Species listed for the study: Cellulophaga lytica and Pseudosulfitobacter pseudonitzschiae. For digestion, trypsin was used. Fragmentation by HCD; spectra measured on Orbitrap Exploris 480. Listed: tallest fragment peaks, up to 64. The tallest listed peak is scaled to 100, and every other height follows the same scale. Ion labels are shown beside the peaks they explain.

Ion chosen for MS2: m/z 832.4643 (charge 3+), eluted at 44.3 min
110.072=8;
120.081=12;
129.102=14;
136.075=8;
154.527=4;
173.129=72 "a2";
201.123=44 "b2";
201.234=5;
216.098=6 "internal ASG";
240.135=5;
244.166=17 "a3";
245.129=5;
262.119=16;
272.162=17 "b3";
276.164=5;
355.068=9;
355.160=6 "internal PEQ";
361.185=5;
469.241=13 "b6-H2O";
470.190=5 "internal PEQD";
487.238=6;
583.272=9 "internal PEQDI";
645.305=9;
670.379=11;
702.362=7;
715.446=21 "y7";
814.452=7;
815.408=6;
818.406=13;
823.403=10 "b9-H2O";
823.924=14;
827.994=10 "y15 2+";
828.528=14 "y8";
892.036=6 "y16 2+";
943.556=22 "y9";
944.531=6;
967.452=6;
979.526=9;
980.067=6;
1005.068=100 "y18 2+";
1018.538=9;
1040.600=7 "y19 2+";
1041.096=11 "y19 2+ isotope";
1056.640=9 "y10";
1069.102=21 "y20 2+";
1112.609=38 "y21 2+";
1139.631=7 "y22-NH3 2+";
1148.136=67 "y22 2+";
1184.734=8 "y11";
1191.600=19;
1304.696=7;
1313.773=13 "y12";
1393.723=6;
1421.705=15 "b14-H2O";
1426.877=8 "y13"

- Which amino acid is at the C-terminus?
  Arginine, written R.

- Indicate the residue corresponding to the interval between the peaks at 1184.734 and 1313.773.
  The gap amounts to 129.039; the matching residue is glutamate (E) at residue mass 129.043.

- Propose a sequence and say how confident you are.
  - TVASGAPEQDIIEKIDIGGISLIR | near certain, 99%

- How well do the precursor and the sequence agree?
  m/z calculated: 832.4620. Resulting error: +2.7 ppm.

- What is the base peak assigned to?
  m/z 1005.068, ion y18 2+, the last 18 residues (PEQDIIEKIDIGGISLIR), charge 2+.

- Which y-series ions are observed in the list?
  y7, y8, y9, y10, y11, y12, y13, y15, y16, y18, y19, y20, y21 and y22.

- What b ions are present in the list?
  b2 and b3.